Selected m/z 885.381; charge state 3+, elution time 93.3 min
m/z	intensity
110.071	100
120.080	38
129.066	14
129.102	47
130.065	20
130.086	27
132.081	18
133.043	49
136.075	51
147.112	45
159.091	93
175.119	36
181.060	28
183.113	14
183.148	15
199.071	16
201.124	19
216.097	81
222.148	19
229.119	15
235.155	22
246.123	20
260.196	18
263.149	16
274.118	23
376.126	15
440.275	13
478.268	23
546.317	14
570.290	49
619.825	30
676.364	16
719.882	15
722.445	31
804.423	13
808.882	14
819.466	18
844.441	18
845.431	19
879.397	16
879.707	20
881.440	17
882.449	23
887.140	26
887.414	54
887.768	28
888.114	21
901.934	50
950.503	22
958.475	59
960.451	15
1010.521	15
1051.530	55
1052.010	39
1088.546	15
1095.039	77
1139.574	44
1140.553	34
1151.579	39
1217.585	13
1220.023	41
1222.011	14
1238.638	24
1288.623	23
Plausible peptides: {"SQC[Carbamidomethyl]ENSGHPSC[Carbamidomethyl]LDMTMELVSMIK": "probable, 90%"}
Mods: carbamidomethylation on C3 and carbamidomethylation on C11
Molecular formula: C106H176N30O39S5
Theoretical neutral mass: 2653.1315 Da
Explained intensity: 27%
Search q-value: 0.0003
Neutral mass: 2653.121 Da
Cleavage: one end was not made by the enzyme
Residues the ladder does not order: S1-Q2, E4-T15, E17-V19, S20-M21
Explained peaks: 110.071 = imm(H), 129.102 = y(1)-H2O, 130.086 = y(1)-NH3, 133.043 = imm(C(cam)), 147.112 = y(1), 199.071 = b(2)-NH3, 216.097 = b(2), 260.196 = y(2), 376.126 = b(3), 478.268 = y(4), 819.466 = y(7), 879.707 = prec-NH3+++, 950.503 = y(8), 1220.023 = y(21)++

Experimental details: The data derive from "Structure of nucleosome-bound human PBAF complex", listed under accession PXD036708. Taxonomy: Homo sapiens. Recorded for this sample: strain: Expi293F; material: purified recombinant PBAF complex bound to acetylated nucleosome; treatment: DSS cross-linking with ADP-BeF3. The protease here was trypsin. The spectra come from Q Exactive, and fragmentation was by HCD.